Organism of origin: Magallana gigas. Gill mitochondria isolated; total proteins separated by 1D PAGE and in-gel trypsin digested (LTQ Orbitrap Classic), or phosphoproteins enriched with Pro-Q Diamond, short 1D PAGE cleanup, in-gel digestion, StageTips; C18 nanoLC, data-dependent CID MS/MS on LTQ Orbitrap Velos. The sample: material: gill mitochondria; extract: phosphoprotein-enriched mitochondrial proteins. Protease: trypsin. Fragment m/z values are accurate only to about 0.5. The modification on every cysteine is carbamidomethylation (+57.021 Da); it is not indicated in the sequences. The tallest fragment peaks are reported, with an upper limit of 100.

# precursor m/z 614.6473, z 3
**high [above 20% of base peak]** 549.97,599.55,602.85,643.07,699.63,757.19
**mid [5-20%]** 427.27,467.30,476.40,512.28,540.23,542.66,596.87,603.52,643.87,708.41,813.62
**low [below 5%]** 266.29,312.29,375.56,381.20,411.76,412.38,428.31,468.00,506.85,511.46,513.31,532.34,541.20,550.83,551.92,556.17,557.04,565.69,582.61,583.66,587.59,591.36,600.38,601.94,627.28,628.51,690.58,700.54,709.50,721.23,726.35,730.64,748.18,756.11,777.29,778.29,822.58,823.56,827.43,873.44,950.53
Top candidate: ESLDLSVFEPDHINVK - 99%
Chemical formula: C82H128N20O28 | Mass error: -0.3 ppm | Explained intensity: 72% | Cleavages seen: 8 of 15 | Measured neutral mass: 1840.920 Da | Order not fixed by the main ion series: E1-S2, P10-K16
Fragment ions: y(11)++ (643.07) | y(9)++ (549.97) | y(12)++ (699.63) | y(10)++ (599.55) | y(13)++ (757.19) | b(4)-H2O (427.27) | b(5)-H2O (540.23) | y(6)-NH3 (708.41) | y(8)++ (476.40) | y(14)++ (813.62) | y(7)++ (411.76) | b(5)-H2O M+1 (541.20) | b(6)-H2O (627.28) | b(4)-H2O M+1 (428.31) | b(7)-H2O (726.35) | y(6)-NH3 M+1 (709.50)